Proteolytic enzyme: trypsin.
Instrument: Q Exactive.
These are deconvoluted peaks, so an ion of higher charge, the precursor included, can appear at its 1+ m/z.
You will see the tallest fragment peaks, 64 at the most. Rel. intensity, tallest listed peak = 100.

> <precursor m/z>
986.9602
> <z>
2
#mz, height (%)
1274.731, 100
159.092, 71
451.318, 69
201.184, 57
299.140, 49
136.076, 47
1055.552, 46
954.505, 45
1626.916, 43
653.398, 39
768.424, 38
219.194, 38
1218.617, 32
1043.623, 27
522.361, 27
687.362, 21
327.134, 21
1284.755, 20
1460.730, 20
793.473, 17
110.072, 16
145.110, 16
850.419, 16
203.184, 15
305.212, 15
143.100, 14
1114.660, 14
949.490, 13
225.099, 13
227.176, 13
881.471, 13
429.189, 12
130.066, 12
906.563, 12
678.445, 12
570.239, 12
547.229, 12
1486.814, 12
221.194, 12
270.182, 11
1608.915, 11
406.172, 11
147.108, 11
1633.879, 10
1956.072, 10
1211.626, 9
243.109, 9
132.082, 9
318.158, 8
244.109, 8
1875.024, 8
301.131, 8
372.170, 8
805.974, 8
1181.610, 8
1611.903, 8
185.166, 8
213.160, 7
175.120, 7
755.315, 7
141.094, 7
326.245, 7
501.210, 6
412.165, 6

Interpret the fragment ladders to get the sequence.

The precursor at m/z 986.9602 with charge 2+ has a neutral mass of 1971.906 Da.

The y ladder begins at 19.018 (water plus a proton) and is read from the C-terminus:
y1 451.318: +432.300 = K(+304.21)
y2 522.361: +71.043 = A
y3 653.398: +131.037 = M
y4 768.424: +115.026 = D
y5 954.505: +186.081 = W
y6 1055.552: +101.047 = T
y7 1218.617: +163.065 = Y
y ion 1460.730: +242.113 = a gap (could be E + L/I, or N + Q, in either order)
Remaining mass between the last y ion and MH+: 512.18 = a gap, not read here

The b ladder begins at 1.007 (a proton) and is read from the N-terminus:
b2 327.134: +326.127 = tentatively Y + Y
b4 570.239: +243.105 = a gap (could be D + Q, or E + N, or G + W, in either order)
b6 755.315: +185.076 = a gap (could be A + N, or G + Q, in either order)

Joining the ladders at b 327.134 and y 1460.730: 186.06 = W
Joining the ladders at b 570.239 and y 1460.730: 57.05 = G

Together the steps give (326.127 Da)WG(185.076 Da)YTWDMAK[+304.2054], with each open stretch written as its mass.

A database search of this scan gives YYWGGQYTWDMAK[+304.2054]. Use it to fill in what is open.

326.127 Da is YY, whose residues add up to 326.127.
185.076 Da is GQ, whose residues add up to 185.080.
The peptide's calculated mass is 1971.913 Da.

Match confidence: very strong
Assigned peaks:
- 136.076: imm. Y
- 159.092: imm. W
- 243.109: GGQ internal
- 244.109: WG internal
- 299.140: a2
- 301.131: WGG internal
- 305.212: tag ion
- 327.134: b2
- 406.172: GGQY internal
- 429.189: WGGQ internal
- 451.318: y1
- 522.361: y2
- 570.239: b4
- 653.398: y3
- 755.315: b6
- 768.424: y4
- 954.505: y5
- 1055.552: y6
- 1218.617: y7
- 1460.730: y10